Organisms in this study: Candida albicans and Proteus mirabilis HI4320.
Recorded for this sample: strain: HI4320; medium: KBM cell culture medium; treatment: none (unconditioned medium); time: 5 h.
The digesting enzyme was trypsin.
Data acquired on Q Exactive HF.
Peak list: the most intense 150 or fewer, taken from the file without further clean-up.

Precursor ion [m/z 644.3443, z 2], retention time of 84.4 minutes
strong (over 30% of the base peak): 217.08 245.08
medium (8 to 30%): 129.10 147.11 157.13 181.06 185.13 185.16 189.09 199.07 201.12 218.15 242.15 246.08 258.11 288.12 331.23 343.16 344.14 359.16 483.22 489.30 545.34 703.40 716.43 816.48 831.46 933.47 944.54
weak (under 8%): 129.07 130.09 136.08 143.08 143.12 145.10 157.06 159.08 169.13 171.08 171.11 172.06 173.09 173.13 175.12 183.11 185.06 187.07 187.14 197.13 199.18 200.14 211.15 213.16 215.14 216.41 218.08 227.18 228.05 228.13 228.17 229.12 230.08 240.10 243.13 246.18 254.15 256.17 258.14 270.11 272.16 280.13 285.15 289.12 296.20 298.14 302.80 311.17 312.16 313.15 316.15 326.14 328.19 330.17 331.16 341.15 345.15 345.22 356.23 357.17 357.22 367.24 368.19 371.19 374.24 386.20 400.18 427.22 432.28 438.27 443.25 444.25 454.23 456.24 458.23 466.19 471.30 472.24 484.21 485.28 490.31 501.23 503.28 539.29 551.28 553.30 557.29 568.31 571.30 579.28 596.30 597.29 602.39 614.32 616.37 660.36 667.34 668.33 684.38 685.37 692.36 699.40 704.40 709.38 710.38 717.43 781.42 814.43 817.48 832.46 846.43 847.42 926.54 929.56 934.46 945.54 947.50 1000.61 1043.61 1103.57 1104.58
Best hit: DEVIDNLGTIAK (confidence 0.99)
Formula: C55H94N14O21
Calculated monoisotopic mass: 1286.6718 Da
Backbone bonds with an ion: 10 of 11
Protein: Chaperone protein HtpG (htpG, B4F1Q3)
Position in protein: 90-101
Protein's organism: Proteus mirabilis
Residues the ladder does not order: D1-E2
Ion assignments:
mz,ion
147.11,y1
218.15,y2
331.23,y3
432.28,y4
489.30,y5
602.39,y6
716.43,y7
831.46,y8
944.54,y9
1043.61,y10
245.08,b2
344.14,b3
129.10,y1-H2O
130.09,y1-NH3
200.14,y2-H2O
201.12,y2-NH3
471.30,y5-H2O
699.40,y7-NH3
814.43,y8-NH3
926.54,y9-H2O
326.14,b3-H2O
217.08,a2
316.15,a3
143.12,int LG-CO
157.13,int IA-CO
159.08,int GT
171.11,int LG
185.13,int IA
185.16,int VI-CO
187.14,int TI-CO
197.13,int TI-H2O
213.16,int VI
215.14,int TI
228.13,int NL
229.12,int EV
230.08,int DN
254.15,int LGT-H2O
272.16,int LGT
343.16,int IDN
386.20,int NLGT
400.18,int DNLG
456.24,int IDNL
218.08,a2 iso1
246.08,b2 iso1
345.15,b3 iso1
490.31,y5 iso1
717.43,y7 iso1
832.46,y8 iso1
945.54,y9 iso1